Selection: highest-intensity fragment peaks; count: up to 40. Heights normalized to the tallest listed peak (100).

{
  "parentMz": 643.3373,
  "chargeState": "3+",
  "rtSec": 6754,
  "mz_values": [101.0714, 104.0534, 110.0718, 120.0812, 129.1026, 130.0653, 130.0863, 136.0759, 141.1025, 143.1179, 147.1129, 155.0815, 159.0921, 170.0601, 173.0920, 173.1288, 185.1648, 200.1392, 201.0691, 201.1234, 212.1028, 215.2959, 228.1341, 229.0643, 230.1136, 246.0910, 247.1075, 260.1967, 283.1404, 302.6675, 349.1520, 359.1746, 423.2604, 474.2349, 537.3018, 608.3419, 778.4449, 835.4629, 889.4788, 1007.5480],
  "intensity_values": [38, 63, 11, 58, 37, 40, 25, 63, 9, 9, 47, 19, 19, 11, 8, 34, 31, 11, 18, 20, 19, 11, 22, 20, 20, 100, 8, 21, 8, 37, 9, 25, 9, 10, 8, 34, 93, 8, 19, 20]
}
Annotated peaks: 147.1129 y1 +K, 260.1967 y2 +L, 423.2604 y3 +Y, 537.3018 y4 +N, 608.3419 y5 +A, 778.4449 y7 +GL, 1007.5480 y9 +TQ, 246.0910 b2 +MN, 359.1746 b3 +I, 129.1026 y1-H2O, 130.0863 y1-NH3, 889.4788 y8-NH3, 229.0643 b2-NH3, 155.0815 int(AT-H2O), 173.0920 int(AT), 173.1288 int(TV-CO), 200.1392 int(NI-CO), 201.1234 int(TV), 212.1028 int(TQ-H2O), 228.1341 int(NI), 230.1136 int(TQ), 349.1520 int(ANY), 101.0714 imm. Q, 104.0534 imm. M, 136.0759 imm. Y
Peptide call: MNIYTVGAATQGLANYLK, probability 99%
Monoisotopic mass: 1926.9873 Da | Intensity explained: 73% | Observed mass: 1926.990 Da

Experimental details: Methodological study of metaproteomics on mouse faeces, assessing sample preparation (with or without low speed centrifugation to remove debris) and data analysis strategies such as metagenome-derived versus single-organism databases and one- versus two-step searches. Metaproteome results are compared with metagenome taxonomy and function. Conditions of this sample: organism: mouse gut metagenome; material: faeces. Digestion: trypsin. Fragmentation by HCD; spectra measured on Q Exactive HF.